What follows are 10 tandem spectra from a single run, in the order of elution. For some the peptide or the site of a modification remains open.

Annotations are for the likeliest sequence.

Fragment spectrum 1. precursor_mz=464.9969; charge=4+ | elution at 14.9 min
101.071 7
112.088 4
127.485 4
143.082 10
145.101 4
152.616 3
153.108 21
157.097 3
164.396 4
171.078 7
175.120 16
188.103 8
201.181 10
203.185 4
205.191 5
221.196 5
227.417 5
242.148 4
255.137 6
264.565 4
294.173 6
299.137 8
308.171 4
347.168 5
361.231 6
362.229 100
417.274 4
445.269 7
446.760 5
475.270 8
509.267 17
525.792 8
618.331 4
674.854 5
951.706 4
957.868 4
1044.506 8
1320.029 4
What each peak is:
175.120  y1 +R
347.168  y3 +GD
446.760  y5(2+) +P(ox)K(itraq8)
475.270  y6(2+) +G
525.792  y7(2+) +T
618.331  y9(2+) +GQ
674.854  y10(2+) +P(ox)
362.229  b1 +(itraq8)-G
509.267  b2 +M(ox)
445.269  b2-CH4SO
101.071  imm. Q
112.088  imm. R-NH3
Peptide matches:
1) (itraq8)-GM(ox)P(ox)GQTGP(ox)K(itraq8)GDR (confidence 90%)
Mods: an iTRAQ 8-plex tag on the N-terminus, oxidation on M2, oxidation on P3, oxidation on P8 and an iTRAQ 8-plex tag on K9
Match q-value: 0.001
Neutral mass: 1855.958 Da
Order not fixed by the main ion series: G4-Q5, P8-K9, G10-D11

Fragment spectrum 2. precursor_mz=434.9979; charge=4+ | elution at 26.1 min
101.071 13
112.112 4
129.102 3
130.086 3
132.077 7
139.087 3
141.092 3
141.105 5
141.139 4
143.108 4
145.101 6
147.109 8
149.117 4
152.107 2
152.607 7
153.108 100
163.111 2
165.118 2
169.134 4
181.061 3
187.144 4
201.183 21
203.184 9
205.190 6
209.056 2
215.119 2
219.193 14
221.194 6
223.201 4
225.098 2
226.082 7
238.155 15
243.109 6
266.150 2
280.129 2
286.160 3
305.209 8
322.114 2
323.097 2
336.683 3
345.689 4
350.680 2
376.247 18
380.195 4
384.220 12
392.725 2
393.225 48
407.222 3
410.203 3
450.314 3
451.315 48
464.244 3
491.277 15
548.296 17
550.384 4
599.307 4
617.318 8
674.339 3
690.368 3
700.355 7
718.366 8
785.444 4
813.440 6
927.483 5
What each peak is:
451.315  y1 +K(itraq8)
550.384  y2 +V
376.247  b1 +(itraq8)-A
491.277  b2 +D
548.296  b3 +G
617.318  b4 +S(-h2o)
718.366  b5 +T
599.307  b4-H2O
700.355  b5-H2O
813.440  b6-H2O
927.483  b7-H2O
690.368  a5
101.071  imm. Q
305.209  cleaved tag
Peptide matches:
1) (itraq8)-ADGS(-h2o)TINQNVK(itraq8) (confidence 85%)
2) none of these (confidence 15%)
Mods: an iTRAQ 8-plex tag on the N-terminus, dehydration on S4 and an iTRAQ 8-plex tag on K11
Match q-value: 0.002
Neutral mass: 1735.962 Da
Order not fixed by the main ion series: I6-N9

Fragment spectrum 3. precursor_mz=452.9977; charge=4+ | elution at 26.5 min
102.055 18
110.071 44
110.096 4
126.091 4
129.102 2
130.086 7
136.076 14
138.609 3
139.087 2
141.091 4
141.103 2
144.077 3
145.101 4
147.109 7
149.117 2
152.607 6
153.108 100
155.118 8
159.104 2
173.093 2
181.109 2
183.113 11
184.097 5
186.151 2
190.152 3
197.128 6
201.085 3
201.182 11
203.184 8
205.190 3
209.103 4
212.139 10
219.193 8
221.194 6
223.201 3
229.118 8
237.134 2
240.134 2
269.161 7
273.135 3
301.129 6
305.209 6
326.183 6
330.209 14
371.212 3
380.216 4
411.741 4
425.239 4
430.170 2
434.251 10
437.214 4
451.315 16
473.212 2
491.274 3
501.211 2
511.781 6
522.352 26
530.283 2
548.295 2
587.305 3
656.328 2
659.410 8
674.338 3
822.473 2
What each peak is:
451.315  y1 +K(itraq8)
522.352  y2 +A
659.410  y3 +H
330.209  y3(2+)
822.473  y4 +Y
411.741  y4(2+)
511.781  y6(2+) +AE
434.251  b1 +(itraq8)-E
491.274  b2 +G
548.295  b3 +G
674.338  b5 +GS(-h2o)
530.283  b3-H2O
587.305  b4-H2O
656.328  b5-H2O
240.134  internal GS(-h2o)L
430.170  internal EYH
102.055  imm. E
110.071  imm. H
136.076  imm. Y
305.209  cleaved tag
Peptide matches:
1) (itraq8)-EGGGS(-h2o)LAEYHAK(itraq8) (confidence 80%)
2) none of these (confidence 20%)
Neutral mass: 1807.962 Da

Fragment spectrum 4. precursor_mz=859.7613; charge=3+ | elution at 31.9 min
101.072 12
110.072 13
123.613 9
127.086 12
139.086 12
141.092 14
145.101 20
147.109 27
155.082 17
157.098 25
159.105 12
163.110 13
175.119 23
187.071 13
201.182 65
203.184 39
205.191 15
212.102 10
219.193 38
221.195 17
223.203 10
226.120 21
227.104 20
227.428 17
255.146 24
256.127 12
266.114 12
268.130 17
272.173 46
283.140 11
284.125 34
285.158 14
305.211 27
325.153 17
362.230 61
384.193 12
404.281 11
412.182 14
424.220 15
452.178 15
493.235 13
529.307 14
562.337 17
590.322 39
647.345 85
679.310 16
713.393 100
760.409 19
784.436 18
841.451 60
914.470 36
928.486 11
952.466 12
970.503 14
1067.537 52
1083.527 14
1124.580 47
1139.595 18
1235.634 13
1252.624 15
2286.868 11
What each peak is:
175.119  y1 +R
272.173  y2 +P
529.307  y5 +ASV
713.393  y7 +P(ox)A
784.436  y8 +A
841.451  y9 +G
970.503  y10 +E
1067.537  y11 +P
1124.580  y12 +G
1252.624  y13 +Q
362.230  b1 +(itraq8)-G
590.322  b3 +PM
647.345  b4 +G
914.470  b7 +PP(ox)G
1139.595  b9 +PQ
255.146  y2-NH3
952.466  y10-H2O
562.337  a3
127.086  internal GP-CO
155.082  internal GP
187.071  internal GE
226.120  internal PQ
227.104  internal PE
256.127  internal AP(ox)A
266.114  internal GPE-H2O
268.130  internal GPP(ox)
283.140  internal GPQ
284.125  internal GPE
412.182  internal PQGE
101.072  imm. Q
305.211  cleaved tag
Peptide matches:
1) (itraq8)-GPMGPP(ox)GPQGEQGPEGAP(ox)AASVPR (confidence 55%)
2) (itraq8)-GPMGP(ox)PGPQGEQGPEGAP(ox)AASVPR (confidence 15%)
3) none of these (confidence 30%)
The site of the modification is ambiguous.
Neutral mass: 2576.262 Da

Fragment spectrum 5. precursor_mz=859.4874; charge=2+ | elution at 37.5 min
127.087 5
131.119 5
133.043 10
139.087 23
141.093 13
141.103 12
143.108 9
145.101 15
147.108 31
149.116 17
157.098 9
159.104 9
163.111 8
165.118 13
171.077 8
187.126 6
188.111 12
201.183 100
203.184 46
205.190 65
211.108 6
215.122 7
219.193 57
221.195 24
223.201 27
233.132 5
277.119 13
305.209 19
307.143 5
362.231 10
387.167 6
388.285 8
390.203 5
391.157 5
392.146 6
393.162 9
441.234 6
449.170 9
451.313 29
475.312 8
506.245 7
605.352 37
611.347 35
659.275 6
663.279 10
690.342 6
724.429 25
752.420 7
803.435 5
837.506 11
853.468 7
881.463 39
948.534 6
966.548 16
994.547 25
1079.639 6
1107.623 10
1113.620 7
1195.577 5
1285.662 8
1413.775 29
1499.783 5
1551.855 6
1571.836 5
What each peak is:
451.313  y1 +K(itraq8)
611.347  y2 +C(cam)
724.429  y3 +L
837.506  y4 +L
966.548  y5 +E
1113.620  y6 +F
1285.662  y8 +GD
605.352  b3 +K(itraq8)GD
752.420  b4 +F
881.463  b5 +E
441.234  b5(2+)
994.547  b6 +L
1107.623  b7 +L
948.534  y5-H2O
853.468  a5
1079.639  a7
133.043  imm. C(cam)
305.209  cleaved tag
Peptide matches:
1) K(itraq8)GDFELLC(cam)K(itraq8) (confidence 70%)
2) (itraq8)-KGDFELLC(cam)K(itraq8) (confidence 25%)
The site of the modification is ambiguous.
Neutral mass: 1716.960 Da

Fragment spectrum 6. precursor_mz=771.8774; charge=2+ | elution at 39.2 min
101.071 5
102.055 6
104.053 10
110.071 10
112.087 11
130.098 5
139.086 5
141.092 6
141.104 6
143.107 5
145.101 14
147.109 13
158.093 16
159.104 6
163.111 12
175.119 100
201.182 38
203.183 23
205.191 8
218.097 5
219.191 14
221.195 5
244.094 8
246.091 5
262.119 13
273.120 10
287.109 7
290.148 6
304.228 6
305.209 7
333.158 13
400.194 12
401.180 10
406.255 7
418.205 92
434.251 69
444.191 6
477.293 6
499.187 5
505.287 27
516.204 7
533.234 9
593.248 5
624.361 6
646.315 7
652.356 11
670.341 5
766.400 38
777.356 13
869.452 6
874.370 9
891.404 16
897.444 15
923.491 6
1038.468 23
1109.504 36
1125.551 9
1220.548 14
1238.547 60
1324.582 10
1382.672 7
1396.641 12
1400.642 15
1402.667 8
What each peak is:
175.119  y1 +R
290.148  y2 +N(deam)
418.205  y3 +Q
533.234  y4 +D
646.315  y5 +I
777.356  y6 +M
891.404  y7 +N
1038.468  y8 +F
1109.504  y9 +A
434.251  b1 +(itraq8)-E
505.287  b2 +A
652.356  b3 +F
766.400  b4 +N
897.444  b5 +M
1125.551  b7 +ID
158.093  y1-NH3
273.120  y2-NH3
400.194  y3-H2O
401.180  y3-NH3
516.204  y4-NH3
874.370  y7-NH3
406.255  a1
477.293  a2
624.361  a3
869.452  a5
218.097  internal NM-CO
244.094  internal DQ
246.091  internal NM
262.119  internal FN
333.158  internal AFN
101.071  imm. Q
102.055  imm. E
104.053  imm. M
112.087  imm. R-NH3
Peptide matches:
1) (itraq8)-EAFNMIDQN(deam)R (confidence 99%)
Mods: an iTRAQ 8-plex tag on the N-terminus and deamidation on N9
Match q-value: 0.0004
Neutral mass: 1541.740 Da
Order not fixed by the main ion series: none

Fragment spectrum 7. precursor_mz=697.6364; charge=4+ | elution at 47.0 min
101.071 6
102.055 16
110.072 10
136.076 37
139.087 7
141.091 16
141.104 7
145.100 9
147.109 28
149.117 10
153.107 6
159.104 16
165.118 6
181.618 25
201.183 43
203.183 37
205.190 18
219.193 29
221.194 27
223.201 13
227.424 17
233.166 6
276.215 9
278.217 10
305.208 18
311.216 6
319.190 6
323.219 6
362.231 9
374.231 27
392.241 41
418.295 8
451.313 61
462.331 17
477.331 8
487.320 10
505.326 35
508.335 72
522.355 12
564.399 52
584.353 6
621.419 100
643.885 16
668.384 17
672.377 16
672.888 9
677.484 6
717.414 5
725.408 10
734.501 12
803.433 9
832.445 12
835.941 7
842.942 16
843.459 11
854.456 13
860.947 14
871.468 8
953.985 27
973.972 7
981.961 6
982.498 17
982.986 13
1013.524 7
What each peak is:
451.313  y1 +K(itraq8)
564.399  y2 +L
677.484  y3 +I
392.241  b1 +(itraq8)-S
505.326  b2 +I
668.384  b3 +Y
725.408  b4 +G
854.456  b5 +E
643.885  b6(2+) +K(itraq8)
717.414  b7(2+) +F
803.433  b8(2+) +D(cam)
860.947  b9(2+) +D
982.498  b11(2+) +EN
487.320  b2-H2O
973.972  b11-NH3(2+)
477.331  a2
102.055  imm. E
136.076  imm. Y
Peptide matches:
1) (itraq8)-SIYGEK(itraq8)FD(cam)DENFILK(itraq8) (confidence 55%)
2) (itraq8)-SIYGEK(itraq8)FDD(cam)ENFILK(itraq8) (confidence 10%)
3) (itraq8)-SIYGEK(itraq8)FDDE(cam)NFILK(itraq8) (confidence 5%)
4) none of these (confidence 30%)
The site of the modification is ambiguous.
Neutral mass: 2786.516 Da

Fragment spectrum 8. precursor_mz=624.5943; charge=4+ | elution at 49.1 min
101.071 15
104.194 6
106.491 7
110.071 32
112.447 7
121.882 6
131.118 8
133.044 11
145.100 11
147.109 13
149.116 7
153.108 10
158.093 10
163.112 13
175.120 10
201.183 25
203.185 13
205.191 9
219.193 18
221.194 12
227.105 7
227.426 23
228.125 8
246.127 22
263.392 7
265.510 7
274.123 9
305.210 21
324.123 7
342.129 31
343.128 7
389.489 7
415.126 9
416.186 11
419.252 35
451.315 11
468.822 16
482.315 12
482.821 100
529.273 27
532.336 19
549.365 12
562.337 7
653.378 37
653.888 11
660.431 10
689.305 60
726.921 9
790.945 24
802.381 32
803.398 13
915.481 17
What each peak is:
175.120  y1 +R
416.186  y4 +DGS(-h2o)
529.273  y5 +L
689.305  y6 +C(cam)
802.381  y7 +L
915.481  y8 +L
419.252  b1 +(itraq8)-N
532.336  b2 +L
482.821  b3(2+) +K(itraq8)
653.378  b6(2+) +PED
726.921  b7(2+) +F
790.945  b8(2+) +Q
158.093  y1-NH3
342.129  internal PED
101.071  imm. Q
133.044  imm. C(cam)
305.210  cleaved tag
Peptide matches:
1) (itraq8)-NLK(itraq8)PEDFQLLC(cam)LDGS(-h2o)R (confidence 50%)
2) (itraq8)-NLK(itraq8)PEDFQLLC(cam)LD(-h2o)GSR (confidence 35%)
The site of the modification is ambiguous.
Neutral mass: 2494.348 Da

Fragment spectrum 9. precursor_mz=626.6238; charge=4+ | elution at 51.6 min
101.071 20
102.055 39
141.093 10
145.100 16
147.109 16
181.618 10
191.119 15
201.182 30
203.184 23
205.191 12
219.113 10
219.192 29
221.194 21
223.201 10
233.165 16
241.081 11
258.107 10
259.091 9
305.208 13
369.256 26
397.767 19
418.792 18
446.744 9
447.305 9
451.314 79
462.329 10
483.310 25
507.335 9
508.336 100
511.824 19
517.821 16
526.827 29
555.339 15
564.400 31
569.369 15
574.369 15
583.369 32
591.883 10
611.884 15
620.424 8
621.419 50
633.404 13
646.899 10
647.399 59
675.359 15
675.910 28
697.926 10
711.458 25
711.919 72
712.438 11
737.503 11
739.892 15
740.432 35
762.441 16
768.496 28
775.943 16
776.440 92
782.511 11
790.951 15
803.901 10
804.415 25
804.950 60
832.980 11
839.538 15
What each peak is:
451.314  y1 +K(itraq8)
564.400  y2 +L
711.458  y3 +F
782.511  y4 +A
737.503  b1 +(itraq8)-K(itraq8)
369.256  b1(2+)
418.792  b2(2+) +V
483.310  b3(2+) +E
526.827  b4(2+) +S
583.369  b5(2+) +L
647.399  b6(2+) +Q
711.919  b7(2+) +E
804.950  b8(2+) +E(cam)
517.821  b4-H2O(2+)
574.369  b5-H2O(2+)
101.071  imm. Q
102.055  imm. E
305.208  cleaved tag
Peptide matches:
1) (itraq8)-K(itraq8)VESLQEE(cam)IAFLK(itraq8) (confidence 40%)
2) (itraq8)-K(itraq8)VESLQE(cam)EIAFLK(itraq8) (confidence 25%)
3) (itraq8)-K(itraq8)VE(cam)SLQEEIAFLK(itraq8) (confidence 5%)
4) none of these (confidence 30%)
The site of the modification is ambiguous.
Neutral mass: 2502.466 Da

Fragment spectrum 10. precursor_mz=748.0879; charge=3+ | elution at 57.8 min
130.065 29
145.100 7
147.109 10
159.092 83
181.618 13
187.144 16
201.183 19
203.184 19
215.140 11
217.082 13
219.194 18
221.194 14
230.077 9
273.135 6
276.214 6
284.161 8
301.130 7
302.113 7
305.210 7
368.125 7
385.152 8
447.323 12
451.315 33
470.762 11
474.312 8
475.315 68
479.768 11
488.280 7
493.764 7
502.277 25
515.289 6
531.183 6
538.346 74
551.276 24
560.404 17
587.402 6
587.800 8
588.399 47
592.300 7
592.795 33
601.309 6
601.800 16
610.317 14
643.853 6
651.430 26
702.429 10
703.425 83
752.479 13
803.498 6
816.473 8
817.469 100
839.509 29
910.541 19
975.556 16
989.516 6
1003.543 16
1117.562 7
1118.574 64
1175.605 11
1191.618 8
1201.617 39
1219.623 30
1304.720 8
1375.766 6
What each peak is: no ion series assigned
Peptide matches: no reliable match
Neutral mass: 2241.242 Da

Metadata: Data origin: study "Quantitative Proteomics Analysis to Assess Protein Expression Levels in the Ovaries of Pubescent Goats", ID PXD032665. Sample species: Capra hircus. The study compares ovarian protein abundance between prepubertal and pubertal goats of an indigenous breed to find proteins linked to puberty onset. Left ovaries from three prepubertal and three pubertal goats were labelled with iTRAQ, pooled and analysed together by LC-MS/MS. Ovarian proteins extracted, trypsin digested, iTRAQ labelled and pooled; Easy-nLC 1200 C18 nano-LC (60 min gradient) coupled to Orbitrap Exploris 480, nano-ESI positive, data-dependent acquisition with HCD. Recorded for this sample: strain: Anhui white goat; material: ovary; itraq mix: prepubertal and pubertal ovaries. Cleaved with trypsin.